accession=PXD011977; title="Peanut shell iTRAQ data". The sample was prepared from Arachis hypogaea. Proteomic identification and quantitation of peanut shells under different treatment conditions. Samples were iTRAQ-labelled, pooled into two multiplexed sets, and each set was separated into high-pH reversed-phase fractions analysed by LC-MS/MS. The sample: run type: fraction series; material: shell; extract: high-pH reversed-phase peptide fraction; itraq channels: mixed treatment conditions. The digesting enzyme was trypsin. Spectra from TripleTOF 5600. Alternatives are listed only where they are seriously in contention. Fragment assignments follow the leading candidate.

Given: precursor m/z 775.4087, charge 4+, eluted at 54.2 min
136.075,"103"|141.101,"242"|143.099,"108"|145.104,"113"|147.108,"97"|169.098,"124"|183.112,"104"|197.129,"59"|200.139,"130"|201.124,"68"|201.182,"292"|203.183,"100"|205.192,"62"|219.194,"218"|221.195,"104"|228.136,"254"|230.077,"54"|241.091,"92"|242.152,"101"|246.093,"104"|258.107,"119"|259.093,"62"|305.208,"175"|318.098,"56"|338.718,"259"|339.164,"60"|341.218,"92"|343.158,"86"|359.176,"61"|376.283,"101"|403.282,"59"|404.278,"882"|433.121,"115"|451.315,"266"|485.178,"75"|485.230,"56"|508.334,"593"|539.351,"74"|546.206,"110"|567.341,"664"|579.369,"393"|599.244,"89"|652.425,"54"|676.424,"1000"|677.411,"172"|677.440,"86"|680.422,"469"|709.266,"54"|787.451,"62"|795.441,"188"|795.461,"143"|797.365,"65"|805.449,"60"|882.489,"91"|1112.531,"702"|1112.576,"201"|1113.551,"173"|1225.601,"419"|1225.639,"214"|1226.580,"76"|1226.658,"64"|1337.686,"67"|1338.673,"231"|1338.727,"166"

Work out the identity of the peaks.
451.315 [y1+ +K[iTRAQ8plex]], 508.334 [y2+ +G], 579.369 [y3+ +A], 676.424 [y4+ +P], 338.718 [y4++], 404.278 [b1+ +[iTRAQ8plex]-V], 567.341 [b2+ +Y], 680.422 [b3+ +L], 795.461 [b4+ +N[Deamidated]], 882.489 [b5+ +S], 1112.531 [b7+ +DD], 1225.639 [b8+ +L], 1338.727 [b9+ +L], 787.451 [y5-H2O+], 376.283 [a1+], 539.351 [a2+], 652.425 [a3+], 141.101 [internal PA-CO], 169.098 [internal PA], 258.107 [internal QE], 341.218 [internal LLN], 485.230 [internal NLQE], 136.075 [imm(Y)], 305.208 [tag ion]

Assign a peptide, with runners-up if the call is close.
[iTRAQ8plex]-VYLN[Deamidated]SDDLLLNLQEMNLEPAGK[iTRAQ8plex]
ID confidence: 0.99

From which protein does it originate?
Prohibitin (Ahy_B03g067571, A0A445A755), residues 265 to 286 (shared; other genes: 1).

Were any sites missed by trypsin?
Missed sites: 0.